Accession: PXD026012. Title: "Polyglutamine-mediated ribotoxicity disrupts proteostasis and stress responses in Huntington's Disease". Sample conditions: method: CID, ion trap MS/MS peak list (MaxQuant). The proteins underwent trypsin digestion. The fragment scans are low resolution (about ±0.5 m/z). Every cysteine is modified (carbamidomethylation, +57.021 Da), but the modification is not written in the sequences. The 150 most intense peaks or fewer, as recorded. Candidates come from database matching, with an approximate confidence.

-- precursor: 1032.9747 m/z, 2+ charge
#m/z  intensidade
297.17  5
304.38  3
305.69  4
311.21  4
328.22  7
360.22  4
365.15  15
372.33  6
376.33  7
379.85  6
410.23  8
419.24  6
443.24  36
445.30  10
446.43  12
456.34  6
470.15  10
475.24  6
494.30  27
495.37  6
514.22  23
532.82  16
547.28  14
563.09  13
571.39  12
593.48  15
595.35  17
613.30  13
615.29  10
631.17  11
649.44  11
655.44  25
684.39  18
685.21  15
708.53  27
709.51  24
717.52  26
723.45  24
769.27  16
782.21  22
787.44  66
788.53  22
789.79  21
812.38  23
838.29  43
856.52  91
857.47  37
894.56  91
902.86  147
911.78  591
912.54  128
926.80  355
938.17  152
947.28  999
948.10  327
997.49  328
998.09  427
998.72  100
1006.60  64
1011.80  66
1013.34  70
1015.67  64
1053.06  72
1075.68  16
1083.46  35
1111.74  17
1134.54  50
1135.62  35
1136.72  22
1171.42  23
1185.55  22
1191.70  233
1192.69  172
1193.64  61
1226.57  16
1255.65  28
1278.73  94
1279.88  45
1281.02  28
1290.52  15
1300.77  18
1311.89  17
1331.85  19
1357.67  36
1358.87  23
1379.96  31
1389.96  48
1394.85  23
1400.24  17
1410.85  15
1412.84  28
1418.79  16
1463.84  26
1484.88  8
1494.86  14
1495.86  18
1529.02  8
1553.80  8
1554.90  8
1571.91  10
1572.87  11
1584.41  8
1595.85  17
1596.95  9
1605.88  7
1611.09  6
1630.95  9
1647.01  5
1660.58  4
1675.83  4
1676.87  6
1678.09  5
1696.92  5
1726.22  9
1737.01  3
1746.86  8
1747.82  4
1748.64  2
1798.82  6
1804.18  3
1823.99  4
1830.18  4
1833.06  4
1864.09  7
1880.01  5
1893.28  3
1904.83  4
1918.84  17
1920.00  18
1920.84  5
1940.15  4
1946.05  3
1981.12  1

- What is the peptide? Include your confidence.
  (carb)-EAPETDTSPSLWDVEFAK
How sure: 85%

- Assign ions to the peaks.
  947.28 y17++
911.78 y16++
1191.70 y10
1192.69 y10 isotope
938.17 y17-H2O++
902.86 y16-H2O++
1278.73 y11
856.52 b8-H2O
894.56 y7
787.44 b7
1279.88 y11 isotope
857.47 b8-H2O isotope
1357.67 b12
1379.96 y12
708.53 y6
494.30 y4
1171.42 b11
1358.87 b12 isotope
788.53 b7 isotope
495.37 y4 isotope

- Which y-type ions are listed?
  y4, y6, y7, y10, y11, y12, y16 and y17.

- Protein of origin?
  Small ribosomal subunit protein mS31 (MRPS31, Q92665, Homo sapiens), residues 267 to 284.

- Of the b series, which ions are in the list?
  b7, b11 and b12.